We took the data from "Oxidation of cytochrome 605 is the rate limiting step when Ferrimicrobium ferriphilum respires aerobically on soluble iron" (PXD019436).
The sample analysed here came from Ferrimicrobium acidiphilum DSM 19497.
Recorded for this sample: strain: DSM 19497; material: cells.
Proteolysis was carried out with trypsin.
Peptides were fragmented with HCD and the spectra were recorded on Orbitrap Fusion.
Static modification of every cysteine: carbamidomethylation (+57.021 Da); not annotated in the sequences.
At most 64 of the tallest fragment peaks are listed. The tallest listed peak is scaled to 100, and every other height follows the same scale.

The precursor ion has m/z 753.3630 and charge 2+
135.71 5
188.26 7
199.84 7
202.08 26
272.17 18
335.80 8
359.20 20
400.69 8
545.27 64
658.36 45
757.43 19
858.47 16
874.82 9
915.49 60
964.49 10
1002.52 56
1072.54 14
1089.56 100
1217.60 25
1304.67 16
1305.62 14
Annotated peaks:
272.17: y2
359.20: y3
545.27: y5
658.36: y6
757.43: y7
858.47: y8
915.49: y9
1002.52: y10
1089.56: y11
1217.60: y12
1304.67: y13
202.08: b2
1072.54: y11-NH3
Possible peptides:
1. NSSQSSGTVIGESPR - almost certain
PTMs: none | Elemental formula: C59H100N20O26 | Mass error: -0.2 ppm | Explained intensity: 88% | Bond coverage: 11 of 14 | Source protein: non-specific serine/threonine protein kinase (pknB1, A0A0D8FTE6) | Residues: 403-417 | Taxon: Ferrimicrobium acidiphilum